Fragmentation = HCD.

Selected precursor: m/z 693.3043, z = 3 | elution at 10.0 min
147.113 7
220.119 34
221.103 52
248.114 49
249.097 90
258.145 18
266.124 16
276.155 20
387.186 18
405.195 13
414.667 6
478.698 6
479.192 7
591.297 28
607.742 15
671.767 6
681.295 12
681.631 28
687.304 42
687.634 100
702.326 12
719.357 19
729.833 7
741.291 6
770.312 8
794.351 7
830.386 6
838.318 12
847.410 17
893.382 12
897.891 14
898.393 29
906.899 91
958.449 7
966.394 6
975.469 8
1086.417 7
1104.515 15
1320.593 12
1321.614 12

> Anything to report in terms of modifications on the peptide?
No reportable modification.

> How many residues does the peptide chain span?
Residue count: 17.

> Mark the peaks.
147.113 -> y1 +K, 276.155 -> y2 +E, 405.195 -> y3 +E, 591.297 -> y5 +SV, 719.357 -> y6 +Q, 847.410 -> y7 +Q, 975.469 -> y8 +Q, 1104.515 -> y9 +E, 1320.593 -> y11 +SE, 906.899 -> y15++, 266.124 -> b2 +QH, 966.394 -> b16++, 258.145 -> y2-H2O, 387.186 -> y3-H2O, 702.326 -> y6-NH3, 830.386 -> y7-NH3, 958.449 -> y8-NH3, 897.891 -> y15-H2O++, 898.393 -> y15-NH3++, 248.114 -> b2-H2O, 249.097 -> b2-NH3, 741.291 -> b6-NH3, 414.667 -> b7-NH3++, 478.698 -> b8-H2O++, 479.192 -> b8-NH3++, 1086.417 -> b9-NH3, 607.742 -> b10-NH3++, 671.767 -> b11-NH3++, 687.304 -> p-H2O+++, 687.634 -> p-NH3+++

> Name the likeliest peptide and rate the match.
QHPEEHSEEQQQSVEEK [high]

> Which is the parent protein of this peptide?
Midasin (MDN1, Q9NU22), residues 4970 to 4986.

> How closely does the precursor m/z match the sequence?
Error in ppm: -3.6 (calculated m/z 693.3068).

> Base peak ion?
Ion p-NH3+++ is the peak at m/z 687.634: the whole peptide after loss of ammonia.

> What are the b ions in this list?
b2 and b16.